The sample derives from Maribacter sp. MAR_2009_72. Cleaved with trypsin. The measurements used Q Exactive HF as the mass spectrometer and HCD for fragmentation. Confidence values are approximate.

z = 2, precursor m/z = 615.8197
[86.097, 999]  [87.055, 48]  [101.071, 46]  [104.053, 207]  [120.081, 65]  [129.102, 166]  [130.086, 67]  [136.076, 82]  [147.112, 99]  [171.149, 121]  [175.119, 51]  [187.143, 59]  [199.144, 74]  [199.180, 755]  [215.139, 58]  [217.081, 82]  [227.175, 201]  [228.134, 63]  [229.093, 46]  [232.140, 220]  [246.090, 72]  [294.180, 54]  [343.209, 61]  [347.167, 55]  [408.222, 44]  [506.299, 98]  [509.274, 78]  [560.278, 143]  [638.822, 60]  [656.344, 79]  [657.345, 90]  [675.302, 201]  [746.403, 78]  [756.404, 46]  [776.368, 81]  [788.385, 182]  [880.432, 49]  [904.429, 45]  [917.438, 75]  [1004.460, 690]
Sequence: LISELDNVDGR
Estimated probability: 99%
Modifications: none
Calculated mass: 1229.6252 Da
Mass error: -0.3 ppm
Matched intensity: 64%
Bond coverage: 8 of 10
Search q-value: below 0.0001
Neutral mass: 1229.625 Da
Order not shown by the fragments: N7-V8
Ion assignments: imm L/I (86.097), imm N (87.055), y1 (175.119), a2 (199.180), internal SE (217.081), b2 (227.175), y2 (232.140), y3 (347.167), y5 (560.278), y6 (675.302), y7 (788.385), y8 (917.438), y9 (1004.460)